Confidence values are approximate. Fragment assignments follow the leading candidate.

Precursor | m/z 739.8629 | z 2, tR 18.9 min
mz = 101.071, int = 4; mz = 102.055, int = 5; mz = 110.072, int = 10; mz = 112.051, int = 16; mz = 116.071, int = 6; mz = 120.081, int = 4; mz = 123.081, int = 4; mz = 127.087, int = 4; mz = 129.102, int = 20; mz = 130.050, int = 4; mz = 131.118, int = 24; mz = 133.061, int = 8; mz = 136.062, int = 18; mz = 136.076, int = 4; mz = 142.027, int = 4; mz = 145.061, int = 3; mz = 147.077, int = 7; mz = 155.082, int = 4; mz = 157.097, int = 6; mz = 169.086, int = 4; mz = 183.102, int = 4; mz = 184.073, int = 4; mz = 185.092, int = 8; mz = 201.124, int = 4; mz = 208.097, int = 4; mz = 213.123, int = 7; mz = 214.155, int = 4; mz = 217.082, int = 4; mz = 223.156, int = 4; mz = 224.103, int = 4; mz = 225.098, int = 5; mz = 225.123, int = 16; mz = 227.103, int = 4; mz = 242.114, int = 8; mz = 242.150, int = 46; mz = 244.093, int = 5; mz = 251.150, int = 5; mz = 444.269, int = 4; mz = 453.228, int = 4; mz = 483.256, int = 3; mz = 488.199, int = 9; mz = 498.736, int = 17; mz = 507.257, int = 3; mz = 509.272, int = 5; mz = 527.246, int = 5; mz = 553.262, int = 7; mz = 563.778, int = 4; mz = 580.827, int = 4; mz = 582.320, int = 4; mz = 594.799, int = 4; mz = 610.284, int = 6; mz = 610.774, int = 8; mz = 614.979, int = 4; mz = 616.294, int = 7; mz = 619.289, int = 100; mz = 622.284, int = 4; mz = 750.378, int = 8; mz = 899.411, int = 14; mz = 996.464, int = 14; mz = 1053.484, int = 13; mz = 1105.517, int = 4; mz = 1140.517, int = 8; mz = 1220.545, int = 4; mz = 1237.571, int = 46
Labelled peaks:
mz,ion
101.071,Q immonium
102.055,E immonium
127.087,GP-CO internal
133.061,y1
145.061,SG internal
155.082,GP internal
157.097,PS-CO internal
185.092,PS internal
214.155,a2
224.103,PSG-H2O internal
225.123,b2-NH3
227.103,PE internal
242.114,PSG internal
242.150,b2
244.093,y2-H2O
483.256,b5
488.199,y4
498.736,y9²⁺
507.257,PSGPPA internal
509.272,PPADK internal
527.246,y10²⁺
610.284,y12-H2O²⁺
610.774,y12-NH3²⁺
616.294,y5
619.289,y12²⁺
899.411,y8
996.464,y9
1053.484,y10
1140.517,y11
1220.545,y12-NH3
1237.571,y12
Leading candidate: LQPSGPPADKPEEN (99%)
Modifications: none | Matched intensity: 64% | Cleavages seen: 8 of 13 | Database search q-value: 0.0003 | Protein: Splicing factor 3B subunit 5 (Sf3b5, Q923D4) | Precursor neutral mass: 1477.711 Da | Order not fixed by the main ion series: L1-Q2, P7-D9, P11-E13

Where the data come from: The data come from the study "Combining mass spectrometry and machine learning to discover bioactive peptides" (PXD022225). The sample was prepared from Mus musculus. Sample conditions: material: brain; strain: C57BL/KS; genotype: Lepr db/+; health: lean control; time: age 15 weeks. Protease treatment was omitted before the peptides were measured. Fragmentation method: HCD.